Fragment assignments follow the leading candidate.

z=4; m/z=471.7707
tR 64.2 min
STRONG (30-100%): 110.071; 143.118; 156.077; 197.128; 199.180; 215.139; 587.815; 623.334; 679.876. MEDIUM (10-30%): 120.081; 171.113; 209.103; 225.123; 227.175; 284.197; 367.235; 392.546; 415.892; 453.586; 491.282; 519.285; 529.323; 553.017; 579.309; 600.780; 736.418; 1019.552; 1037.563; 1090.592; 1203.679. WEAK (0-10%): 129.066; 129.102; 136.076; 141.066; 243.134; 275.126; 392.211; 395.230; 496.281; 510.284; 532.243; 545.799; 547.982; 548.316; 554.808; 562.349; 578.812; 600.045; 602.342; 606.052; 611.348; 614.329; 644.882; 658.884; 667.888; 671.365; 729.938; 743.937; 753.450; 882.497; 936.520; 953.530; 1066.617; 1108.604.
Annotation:
156.077: y1 +H
936.520: y7
1037.563: y8 +T
519.285: y8++
587.815: y9++ +H
392.211: y9+++
623.334: y10++ +A
415.892: y10+++
679.876: y11++ +L
453.586: y11+++
736.418: y12++ +I
491.282: y12+++
547.982: y14+++ +GI
243.134: b2 +EL
275.126: y2-H2O
1019.552: y8-H2O
510.284: y8-H2O++
578.812: y9-H2O++
614.329: y10-H2O++
671.365: y11-NH3++
225.123: b2-H2O
395.230: b4-H2O
215.139: a2
143.118: LG-CO internal
171.113: LG internal
199.180: II-CO internal
209.103: AH internal
227.175: II internal
284.197: LGI internal
110.071: H immonium
120.081: F immonium
392.546: y9+++ iso1
548.316: y14+++ iso1
579.309: y9-H2O++ iso1
Potential peptides:
1. ELGIILAHTNLRLFHH	very strong, 99%
Mods: none
Theoretical neutral mass: 1883.0530 Da
Explained intensity: 72%
Bonds covered: 8 of 15
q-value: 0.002
Protein: Bifunctional purine biosynthesis protein ATIC (ATIC, P31939)
Position in protein: 577-592
Protein's organism: Homo sapiens
Order not shown by the fragments: E1-L2, G3-I4, N10-H15

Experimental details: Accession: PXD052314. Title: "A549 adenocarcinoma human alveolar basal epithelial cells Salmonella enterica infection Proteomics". Species in the dataset: Escherichia coli and Homo sapiens. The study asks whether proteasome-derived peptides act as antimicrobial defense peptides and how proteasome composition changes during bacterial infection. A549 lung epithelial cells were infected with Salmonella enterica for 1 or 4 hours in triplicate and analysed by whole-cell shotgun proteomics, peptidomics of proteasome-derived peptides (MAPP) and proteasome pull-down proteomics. Conditions of this sample: strain: A549; material: cells. Digestion enzyme: none used. Run on Orbitrap Exploris 480, fragmented with HCD.